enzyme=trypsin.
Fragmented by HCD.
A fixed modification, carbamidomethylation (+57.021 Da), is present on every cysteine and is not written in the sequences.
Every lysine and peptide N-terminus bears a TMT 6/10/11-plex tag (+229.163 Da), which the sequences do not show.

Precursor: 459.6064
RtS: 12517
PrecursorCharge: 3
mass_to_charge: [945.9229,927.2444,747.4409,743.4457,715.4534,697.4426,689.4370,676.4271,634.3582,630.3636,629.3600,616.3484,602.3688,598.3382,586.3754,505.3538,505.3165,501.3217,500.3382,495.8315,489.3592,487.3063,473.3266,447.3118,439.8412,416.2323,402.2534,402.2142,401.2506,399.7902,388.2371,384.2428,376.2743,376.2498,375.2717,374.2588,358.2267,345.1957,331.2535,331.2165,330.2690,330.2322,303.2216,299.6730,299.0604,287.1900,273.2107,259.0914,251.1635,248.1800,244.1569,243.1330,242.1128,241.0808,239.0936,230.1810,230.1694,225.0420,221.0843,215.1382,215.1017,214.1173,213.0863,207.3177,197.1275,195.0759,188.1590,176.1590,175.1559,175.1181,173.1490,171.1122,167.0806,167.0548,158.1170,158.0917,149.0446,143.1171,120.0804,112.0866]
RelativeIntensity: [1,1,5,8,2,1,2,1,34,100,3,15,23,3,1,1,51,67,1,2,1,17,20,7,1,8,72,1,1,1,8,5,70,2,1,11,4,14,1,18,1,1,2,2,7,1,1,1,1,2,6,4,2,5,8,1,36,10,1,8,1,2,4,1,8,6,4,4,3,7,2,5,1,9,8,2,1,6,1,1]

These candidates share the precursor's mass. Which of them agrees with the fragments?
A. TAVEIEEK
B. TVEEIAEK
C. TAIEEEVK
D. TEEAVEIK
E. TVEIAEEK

Select A (TAVEIEEK). Matching b and y ions: 9 for A, 4 for B, 3 for C, 3 for D and 5 for E.

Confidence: almost certain
Fragment ions:
mz,ion
143.1171,internal AV-CO
171.1122,internal AV
215.1382,internal EI-CO
230.1694,cleaved tag
241.0808,internal EE-H2O
243.1330,internal EI
244.1569,y2-H2O^2
259.0914,internal EE
303.2216,a1
331.2165,b1
374.2588,a2
376.2743,y1
384.2428,b2-H2O
402.2534,b2
473.3266,a3
487.3063,y2-H2O
501.3217,b3
505.3165,y2
602.3688,a4
616.3484,y3-H2O
630.3636,b4
634.3582,y3
715.4534,a5
743.4457,b5
747.4409,y4